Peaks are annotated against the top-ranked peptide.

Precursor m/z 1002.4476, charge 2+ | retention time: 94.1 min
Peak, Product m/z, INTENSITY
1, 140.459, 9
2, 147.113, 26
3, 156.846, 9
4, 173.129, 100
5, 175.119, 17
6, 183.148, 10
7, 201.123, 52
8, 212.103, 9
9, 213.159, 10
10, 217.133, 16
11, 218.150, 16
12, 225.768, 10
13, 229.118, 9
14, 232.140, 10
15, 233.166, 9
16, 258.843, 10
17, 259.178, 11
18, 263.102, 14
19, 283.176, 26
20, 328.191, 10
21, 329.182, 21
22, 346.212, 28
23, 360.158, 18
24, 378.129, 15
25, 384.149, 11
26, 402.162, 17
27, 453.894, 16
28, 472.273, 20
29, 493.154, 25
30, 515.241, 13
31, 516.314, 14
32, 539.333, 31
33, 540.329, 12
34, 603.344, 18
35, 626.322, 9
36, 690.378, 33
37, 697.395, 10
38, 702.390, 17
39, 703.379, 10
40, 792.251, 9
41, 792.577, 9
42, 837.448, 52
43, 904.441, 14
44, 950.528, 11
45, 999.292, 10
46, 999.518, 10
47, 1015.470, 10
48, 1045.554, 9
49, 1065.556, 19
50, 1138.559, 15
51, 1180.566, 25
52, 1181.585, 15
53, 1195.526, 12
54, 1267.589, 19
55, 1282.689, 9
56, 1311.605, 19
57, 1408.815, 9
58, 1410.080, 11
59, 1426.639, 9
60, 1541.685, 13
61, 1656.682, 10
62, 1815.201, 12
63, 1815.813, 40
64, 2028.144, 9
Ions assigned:
147.113  y1
218.150  y2
346.212  y3
516.314  y5
603.344  y6
690.378  y7
837.448  y8
950.528  y9
1065.556  y10
1180.566  y11
1311.605  y12
1426.639  y13
1541.685  y14
1656.682  y15
201.123  b2
329.182  y3-NH3
173.129  a2
229.118  int. DI
263.102  int. FD
378.129  int. FDD
493.154  int. FDDD
Putative peptide: SIFDDDMDDIFSSGIQAK 0.99
Calculated mass: 2002.8830 Da
Explained intensity: 48%
Bonds covered: 15 of 17
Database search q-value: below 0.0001
Protein match: WASH complex subunit 2A (WASHC2A, Q641Q2)
Protein positions: 1289-1306
Species: Homo sapiens
Observed mass: 2002.881 Da

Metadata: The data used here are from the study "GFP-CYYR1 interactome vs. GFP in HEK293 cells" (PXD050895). Taxon: Homo sapiens. Sample conditions: strain: HEK293; material: cell lysate; extract: GFP-Trap affinity pull-down. Peptides were produced with trypsin as the protease. Instrument: Q Exactive HF-X; fragmentation: HCD.